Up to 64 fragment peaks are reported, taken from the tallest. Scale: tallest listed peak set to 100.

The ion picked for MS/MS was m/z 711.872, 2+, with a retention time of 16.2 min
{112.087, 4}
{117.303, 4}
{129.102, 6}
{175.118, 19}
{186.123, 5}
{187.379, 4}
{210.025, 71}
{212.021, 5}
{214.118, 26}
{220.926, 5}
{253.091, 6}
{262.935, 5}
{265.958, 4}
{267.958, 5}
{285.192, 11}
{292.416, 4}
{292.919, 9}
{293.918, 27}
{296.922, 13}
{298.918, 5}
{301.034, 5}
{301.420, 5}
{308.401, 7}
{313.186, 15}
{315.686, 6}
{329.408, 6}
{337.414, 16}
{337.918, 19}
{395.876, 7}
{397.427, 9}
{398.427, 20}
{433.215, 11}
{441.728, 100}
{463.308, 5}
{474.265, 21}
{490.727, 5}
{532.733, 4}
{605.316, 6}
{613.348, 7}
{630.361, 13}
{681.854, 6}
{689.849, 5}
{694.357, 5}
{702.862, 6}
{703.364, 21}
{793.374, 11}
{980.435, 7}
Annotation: y1 +R = 175.118, y4 +PTT = 474.265, y5 +R = 630.361, y7 2+ +HD = 441.728, y10 2+ +VID = 605.316, b3 +GGV = 214.118, b4 +V = 313.186, b8 = 793.374, y5-NH3 = 613.348, y7-NH3 2+ = 433.215, y8-NH3 = 980.435, y8-NH3 2+ = 490.727, a3 = 186.123, a4 = 285.192, precursor-H2O 2+ = 702.862, precursor-NH3 2+ = 703.364, int. DH = 253.091, immonium R-NH3 = 112.087
Hits:
  GGVVIDHDRPTTR: 0.99
Formula: C59H99N21O20
Calculated monoisotopic mass: 1421.7375 Da
Intensity explained: 50%
Bond coverage: 6 of 12
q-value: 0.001
From protein: D-beta-D-heptose 7-phosphate kinase, domain I of bifunctional protein HldE (rfaEa, A0A0K2GFG7)
Organism: Nitrospira moscoviensis
Order not fixed by the main ion series: G1-V3, I5-D6, H7-D8, P10-T12

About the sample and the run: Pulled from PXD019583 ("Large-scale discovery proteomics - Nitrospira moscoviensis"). Sample source (organism): Nitrospira moscoviensis. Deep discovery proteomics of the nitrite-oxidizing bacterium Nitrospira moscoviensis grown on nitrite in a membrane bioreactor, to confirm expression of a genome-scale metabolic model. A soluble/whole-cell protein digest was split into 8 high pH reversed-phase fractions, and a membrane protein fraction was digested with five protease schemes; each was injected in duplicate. Sample details: run type: fraction series; strain: M-1; genome: NZ_CP011801.1; material: cells; medium: NOB mineral salts medium with nitrite; setting: membrane bioreactor, steady state; extract: soluble protein fraction, high pH reversed-phase fractionated; fraction: high pH fraction 2. Digestion enzyme: trypsin. The measurements were made on Q Exactive.